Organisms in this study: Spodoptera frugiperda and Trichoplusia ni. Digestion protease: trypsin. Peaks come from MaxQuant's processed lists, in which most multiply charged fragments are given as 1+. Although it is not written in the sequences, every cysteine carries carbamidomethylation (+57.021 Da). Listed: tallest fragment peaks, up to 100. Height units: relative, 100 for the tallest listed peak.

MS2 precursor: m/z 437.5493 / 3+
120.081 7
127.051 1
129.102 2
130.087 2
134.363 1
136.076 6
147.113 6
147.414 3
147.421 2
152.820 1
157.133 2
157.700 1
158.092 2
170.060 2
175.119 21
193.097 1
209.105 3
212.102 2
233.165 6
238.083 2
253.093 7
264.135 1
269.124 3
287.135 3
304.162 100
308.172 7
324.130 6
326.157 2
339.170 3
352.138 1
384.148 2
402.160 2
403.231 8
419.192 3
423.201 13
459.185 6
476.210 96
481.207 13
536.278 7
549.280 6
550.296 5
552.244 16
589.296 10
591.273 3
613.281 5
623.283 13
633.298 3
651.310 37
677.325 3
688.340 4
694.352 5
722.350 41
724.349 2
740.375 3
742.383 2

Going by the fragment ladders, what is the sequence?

From precursor m/z 437.5493 and charge 3+, the neutral mass comes to 1309.626 Da.

y series, C-terminal residue first, counted from water plus a proton (19.018):
y1 175.119: +156.101 = R
y2 304.162: +129.043 = E
y3 419.192: +115.030 = D
y4 476.210: +57.018 = G
y5 589.296: +113.086 = L/I
Going from the last y ion to the whole peptide (MH+): 721.34 = a stretch that the mass alone does not identify

The b ions, taken from the N-terminus, build up from a proton (1.007):
b(n) 308.172: +307.165 = a stretch that the mass alone does not identify
b(n) 423.201: +115.029 = D
b(n) 536.278: +113.077 = L/I
b(n) 651.310: +115.032 = D
b(n) 722.350: +71.040 = A

What the steps support is (307.165 Da)DLDALGDER; they leave the rest open. L is written for L/I.

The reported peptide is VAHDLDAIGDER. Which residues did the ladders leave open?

Gap 307.165 -> VAH (307.164)
The whole peptide comes to 1309.626 Da, against 1309.626 measured.

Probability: 99%
Annotation: y1-17 158.092, y1 175.119, internal-AH 209.105, b4^2 212.102, internal-HD 253.093, y2-17 287.135, y2 304.162, b3 308.172, internal-AHD 324.130, b6^2 326.157, y3-17 402.160, y3 419.192, b4 423.201, y4-17 459.185, y4 476.210, internal-HDLD 481.207, b5 536.278, y5 589.296, b6-18 633.298, b6 651.310, a7 694.352, b7 722.350